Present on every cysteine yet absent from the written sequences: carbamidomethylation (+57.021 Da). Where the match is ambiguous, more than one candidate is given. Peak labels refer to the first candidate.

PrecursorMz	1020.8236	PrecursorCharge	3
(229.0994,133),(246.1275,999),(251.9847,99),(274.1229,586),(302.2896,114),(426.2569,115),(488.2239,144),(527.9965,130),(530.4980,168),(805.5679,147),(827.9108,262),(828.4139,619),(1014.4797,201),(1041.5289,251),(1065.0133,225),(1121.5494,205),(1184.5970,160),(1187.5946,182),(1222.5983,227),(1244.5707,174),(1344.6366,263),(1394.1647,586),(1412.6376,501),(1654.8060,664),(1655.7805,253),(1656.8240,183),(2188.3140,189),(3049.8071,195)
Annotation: y9 = 1041.5289 | y14 = 1655.7805 | y14^2 = 828.4139 | y18^2 = 1014.4797 | y19^2 +T = 1065.0133 | y20^2 +L = 1121.5494 | y22^2 +AM = 1222.5983 | y24^2 +DE = 1344.6366 | y25^2 +V = 1394.1647 | b2 +CI = 274.1229 | b4 +VD = 488.2239 | a2 = 246.1275
Sequence: CIVDEAMLTGESVPQ[Deamidated]MKEPIEDLSPDR 60%
Measured neutral mass: 3059.449 Da

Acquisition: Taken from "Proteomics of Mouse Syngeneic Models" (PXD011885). This one is from Mus musculus. Enzyme: trypsin. Measured on Q Exactive (HCD).